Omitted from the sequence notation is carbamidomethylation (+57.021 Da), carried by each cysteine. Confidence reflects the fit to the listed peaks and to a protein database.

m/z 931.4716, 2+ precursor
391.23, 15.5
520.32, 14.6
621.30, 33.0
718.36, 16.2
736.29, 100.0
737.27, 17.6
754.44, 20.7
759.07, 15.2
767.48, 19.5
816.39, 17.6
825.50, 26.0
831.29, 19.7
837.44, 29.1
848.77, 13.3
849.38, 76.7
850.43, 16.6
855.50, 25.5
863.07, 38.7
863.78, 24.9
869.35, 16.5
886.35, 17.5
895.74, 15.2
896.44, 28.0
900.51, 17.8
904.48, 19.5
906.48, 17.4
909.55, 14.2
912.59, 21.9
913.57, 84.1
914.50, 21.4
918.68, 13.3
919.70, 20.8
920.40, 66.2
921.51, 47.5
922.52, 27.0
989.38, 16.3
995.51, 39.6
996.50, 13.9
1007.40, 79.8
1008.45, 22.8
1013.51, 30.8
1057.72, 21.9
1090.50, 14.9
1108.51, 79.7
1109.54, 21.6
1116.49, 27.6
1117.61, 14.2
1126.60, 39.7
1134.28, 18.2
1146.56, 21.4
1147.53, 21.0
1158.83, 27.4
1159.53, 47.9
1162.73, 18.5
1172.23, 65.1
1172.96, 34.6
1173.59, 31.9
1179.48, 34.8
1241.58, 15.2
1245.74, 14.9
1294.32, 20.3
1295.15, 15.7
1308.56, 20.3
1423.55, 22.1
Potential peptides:
1. VLLLDEATSALDTESER (99%)
PTMs: none
Monoisotopic mass: 1860.9317 Da
Intensity explained: 50%
Bonds covered: 12 of 16
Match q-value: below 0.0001
Stretches of unproven order: V1-L2, S15-R17
Identified fragments:
mz,ion
391.23,y3
520.32,y4
621.30,y5
736.29,y6
849.38,y7
920.40,y8
1007.40,y9
1108.51,y10
1179.48,y11
1308.56,y12
1423.55,y13
825.50,y15++
754.44,b7
855.50,b8
1013.51,b10
1126.60,b11
1241.58,b12
1090.50,y10-H2O
837.44,b8-H2O
995.51,b10-H2O
737.27,y6 iso1
850.43,y7 iso1
921.51,y8 iso1
996.50,b10-H2O iso1
1008.45,y9 iso1
1109.54,y10 iso1

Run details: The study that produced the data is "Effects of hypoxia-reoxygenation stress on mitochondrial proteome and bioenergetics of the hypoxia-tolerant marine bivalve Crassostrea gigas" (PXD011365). Organism(s): Magallana gigas. Sample conditions: material: gill mitochondria; extract: phosphoprotein-enriched mitochondrial proteins. Cleavage enzyme: trypsin. Low-resolution MS/MS; allow 0.5 m/z on fragment masses.